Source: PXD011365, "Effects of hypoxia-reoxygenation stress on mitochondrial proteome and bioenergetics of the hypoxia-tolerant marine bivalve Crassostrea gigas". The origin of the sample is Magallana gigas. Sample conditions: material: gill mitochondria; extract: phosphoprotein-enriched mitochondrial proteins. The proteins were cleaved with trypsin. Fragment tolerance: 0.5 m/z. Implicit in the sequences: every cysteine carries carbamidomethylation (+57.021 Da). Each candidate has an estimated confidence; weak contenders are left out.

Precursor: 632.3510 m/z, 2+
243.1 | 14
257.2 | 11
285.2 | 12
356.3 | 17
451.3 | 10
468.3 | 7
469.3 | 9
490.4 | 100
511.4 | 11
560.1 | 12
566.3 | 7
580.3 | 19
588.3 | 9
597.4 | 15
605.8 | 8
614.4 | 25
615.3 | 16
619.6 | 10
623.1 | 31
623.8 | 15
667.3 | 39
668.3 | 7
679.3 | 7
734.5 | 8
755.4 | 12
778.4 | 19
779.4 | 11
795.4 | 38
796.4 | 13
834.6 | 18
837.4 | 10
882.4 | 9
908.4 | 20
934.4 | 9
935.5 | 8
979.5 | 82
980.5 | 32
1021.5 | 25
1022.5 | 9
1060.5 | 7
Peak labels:
ion	m/z
y4+	580.3
y5+	667.3
y6+	795.4
y7+	908.4
y8+	1021.5
y8++	511.4
b2+	243.1
b3+	356.3
b4+	469.3
b5+	597.4
y6-NH3+	778.4
b4-H2O+ or y3+	451.3
parent-H2O++	623.1
y5+ M+1	668.3
y6-NH3+ M+1	779.4
y8+ M+1	1022.5
Leading candidate: LELLQSEYLR
Certainty: confident
Mods: none
Bonds covered: 5 of 9
Order not shown by the fragments: L1-E2, E7-R10